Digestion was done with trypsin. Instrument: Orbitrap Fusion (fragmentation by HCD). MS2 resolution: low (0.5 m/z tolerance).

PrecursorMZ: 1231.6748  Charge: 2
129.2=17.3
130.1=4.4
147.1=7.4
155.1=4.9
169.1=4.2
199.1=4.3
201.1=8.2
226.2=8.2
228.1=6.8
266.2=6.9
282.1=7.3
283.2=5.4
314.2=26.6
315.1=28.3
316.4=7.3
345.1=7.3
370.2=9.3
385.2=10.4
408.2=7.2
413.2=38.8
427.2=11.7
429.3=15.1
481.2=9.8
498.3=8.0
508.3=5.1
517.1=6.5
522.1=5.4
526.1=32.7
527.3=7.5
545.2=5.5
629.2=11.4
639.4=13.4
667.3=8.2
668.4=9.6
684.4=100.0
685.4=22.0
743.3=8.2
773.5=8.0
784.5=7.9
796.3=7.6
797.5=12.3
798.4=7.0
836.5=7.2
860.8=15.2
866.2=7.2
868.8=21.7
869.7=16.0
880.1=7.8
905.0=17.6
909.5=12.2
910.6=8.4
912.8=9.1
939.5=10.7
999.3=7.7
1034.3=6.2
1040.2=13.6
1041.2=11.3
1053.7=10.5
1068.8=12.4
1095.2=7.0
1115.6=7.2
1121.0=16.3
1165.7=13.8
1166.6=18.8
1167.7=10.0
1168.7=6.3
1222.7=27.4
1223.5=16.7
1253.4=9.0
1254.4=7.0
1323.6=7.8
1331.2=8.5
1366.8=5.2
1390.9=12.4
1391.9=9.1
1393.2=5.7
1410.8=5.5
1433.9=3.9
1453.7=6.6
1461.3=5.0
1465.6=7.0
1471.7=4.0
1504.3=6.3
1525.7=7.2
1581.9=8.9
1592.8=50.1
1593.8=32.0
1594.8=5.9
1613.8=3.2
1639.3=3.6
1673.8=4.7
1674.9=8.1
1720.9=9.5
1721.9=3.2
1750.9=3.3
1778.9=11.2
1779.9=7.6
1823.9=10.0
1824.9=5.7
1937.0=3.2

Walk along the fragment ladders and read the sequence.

Since the precursor at m/z 1231.6748 has charge 2+, its neutral mass is 2461.335 Da.

From a start of water plus a proton (19.018), the y ions read from the C-terminal end:
y1 147.1: +128.1 = K/Q
y3 315.1: +168.0 = a gap that fits A + P (order open)
y4 429.3: +114.2 = N
y? 684.4: +255.1 = a gap that fits R + V (order open)
y? 797.5: +113.1 = L/I
y? 939.5: +142.0 = perhaps A + A
y? 1053.7: +114.2 = N
y? 1166.6: +112.9 = L/I
y? 1366.8: +200.2 = a gap that fits A + E, or C + P, or L/I + S, or T + V (order open)
y? 1592.8: +226.0 = a gap that fits E + P, or L/I + L/I (order open)
y? 1720.9: +128.1 = K/Q
y? 1823.9: +103.0 = C
y? 1937.0: +113.1 = L/I
Step from the final y ion to the whole peptide (MH+): 525.3 = a stretch that the mass alone does not identify

b series, read from the N-terminus, starting from a proton (1.007):
b2 201.1: +200.1 = a gap that fits A + E, or C + P, or L/I + S, or T + V (order open)
b3 314.2: +113.1 = L/I
b4 413.2: +99.0 = V
b5 526.1: +112.9 = L/I
b6 639.4: +113.3 = L/I
b? 1167.7: +528.3 = a stretch that the mass alone does not identify
b? 1594.8: +427.1 = a stretch that the mass alone does not identify
b? 1778.9: +184.1 = a gap that fits A + L/I, or P + S (order open)

Between the cleavages of b 1167.7 and y 1366.8, by the precursor mass: 71.2 = A
Between the cleavages of b 1167.7 and y 1166.6, by the precursor mass: 129.0 = E
Between the cleavages of b 1594.8 and y 939.5, by the precursor mass: 71.0 = A
Between the cleavages of b 1594.8 and y 797.5, by the precursor mass: 71.0 = A

Partial sequence: [gap 200.1]LVLLC(K/Q)[gap 226.0]AELNAAL[gap 255.1]N[gap 168.0](K/Q). L stands for leucine or isoleucine, which have the same mass.

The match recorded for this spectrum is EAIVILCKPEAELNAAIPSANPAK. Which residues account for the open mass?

200.1 = EA (calculated 200.080)
226.0 = PE (calculated 226.095)
255.1 = PSA (calculated 255.122)
168.0 = PA (calculated 168.090)
Its calculated mass is 2461.325 Da, and the precursor gives 2461.335.

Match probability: 99%
Peak annotations:
- y1-H2O, 129.2
- y1, 147.1
- b2, 201.1
- b3, 314.2
- y3, 315.1
- a4, 385.2
- b4, 413.2
- y4, 429.3
- a5, 498.3
- b5-H2O, 508.3
- b5, 526.1
- b6, 639.4
- y7-NH3, 667.3
- y7, 684.4
- y7 isotope, 685.4
- y8, 797.5
- y8 isotope, 798.4
- y17++, 860.8
- y10, 939.5
- y11, 1053.7
- y12, 1166.6
- b11, 1167.7
- b11 isotope, 1168.7
- parent-H2O++, 1222.7
- y14, 1366.8
- y16, 1592.8
- y16 isotope, 1593.8
- b15, 1594.8
- y17, 1720.9
- y17 isotope, 1721.9
- a17, 1750.9
- b17, 1778.9
- b17 isotope, 1779.9
- y18, 1823.9
- y18 isotope, 1824.9
- y19, 1937.0